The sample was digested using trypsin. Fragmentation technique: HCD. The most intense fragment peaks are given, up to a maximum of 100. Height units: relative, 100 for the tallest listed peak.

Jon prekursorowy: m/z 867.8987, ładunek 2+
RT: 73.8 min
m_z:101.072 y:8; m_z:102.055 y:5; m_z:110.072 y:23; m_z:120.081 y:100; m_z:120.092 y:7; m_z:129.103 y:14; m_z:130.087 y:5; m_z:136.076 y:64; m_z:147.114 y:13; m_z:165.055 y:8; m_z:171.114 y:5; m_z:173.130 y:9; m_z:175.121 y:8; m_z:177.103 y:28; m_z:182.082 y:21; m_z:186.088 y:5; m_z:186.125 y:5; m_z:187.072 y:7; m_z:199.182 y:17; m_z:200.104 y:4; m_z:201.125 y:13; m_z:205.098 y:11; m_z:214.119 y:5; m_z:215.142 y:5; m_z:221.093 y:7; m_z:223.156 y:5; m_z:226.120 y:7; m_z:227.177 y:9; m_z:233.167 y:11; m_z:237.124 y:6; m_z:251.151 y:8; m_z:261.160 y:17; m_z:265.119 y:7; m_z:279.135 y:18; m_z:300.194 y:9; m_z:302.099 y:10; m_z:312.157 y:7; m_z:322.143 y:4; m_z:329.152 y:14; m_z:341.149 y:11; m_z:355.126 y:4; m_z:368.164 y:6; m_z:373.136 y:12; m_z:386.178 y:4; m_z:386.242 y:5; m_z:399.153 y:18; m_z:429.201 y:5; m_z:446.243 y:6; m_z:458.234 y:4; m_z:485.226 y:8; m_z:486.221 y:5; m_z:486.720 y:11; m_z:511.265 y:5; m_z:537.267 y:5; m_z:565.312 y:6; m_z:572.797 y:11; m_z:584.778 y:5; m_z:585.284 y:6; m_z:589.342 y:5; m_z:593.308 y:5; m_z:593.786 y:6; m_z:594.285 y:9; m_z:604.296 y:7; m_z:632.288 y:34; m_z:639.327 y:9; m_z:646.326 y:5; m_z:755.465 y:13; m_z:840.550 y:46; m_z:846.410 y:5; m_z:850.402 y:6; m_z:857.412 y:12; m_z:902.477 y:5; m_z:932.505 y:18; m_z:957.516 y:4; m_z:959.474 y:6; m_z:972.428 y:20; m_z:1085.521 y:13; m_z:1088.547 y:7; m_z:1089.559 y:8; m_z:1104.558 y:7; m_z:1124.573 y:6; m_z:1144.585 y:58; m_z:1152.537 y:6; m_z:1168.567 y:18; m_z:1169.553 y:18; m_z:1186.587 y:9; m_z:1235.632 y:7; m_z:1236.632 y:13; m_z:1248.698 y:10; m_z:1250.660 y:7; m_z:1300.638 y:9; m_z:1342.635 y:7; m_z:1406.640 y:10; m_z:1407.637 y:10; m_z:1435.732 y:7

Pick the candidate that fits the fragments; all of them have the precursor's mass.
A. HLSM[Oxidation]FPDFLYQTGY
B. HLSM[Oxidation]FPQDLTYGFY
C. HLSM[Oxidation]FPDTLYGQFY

Candidate B.

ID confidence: almost certain, 99%
Interpreted peaks:
y1: 182.082
y2: 329.152
y3: 386.178
b2: 251.151
b4: 485.226
b5: 632.288
b7: 857.412
b7²⁺: 429.201
b8: 972.428
b8²⁺: 486.720
b9: 1085.521
b10: 1186.587
b10²⁺: 593.786
b12: 1406.640
y3-H2O: 368.164
b10-H2O: 1168.567
b10-NH3: 1169.553
b10-H2O²⁺: 584.778
b10-NH3²⁺: 585.284
a2: 223.156
a5: 604.296
internal TYG: 322.143
internal PQD: 341.149
imm. Q: 101.072
imm. H: 110.072
imm. F: 120.081
imm. Y: 136.076
b12 iso1: 1407.637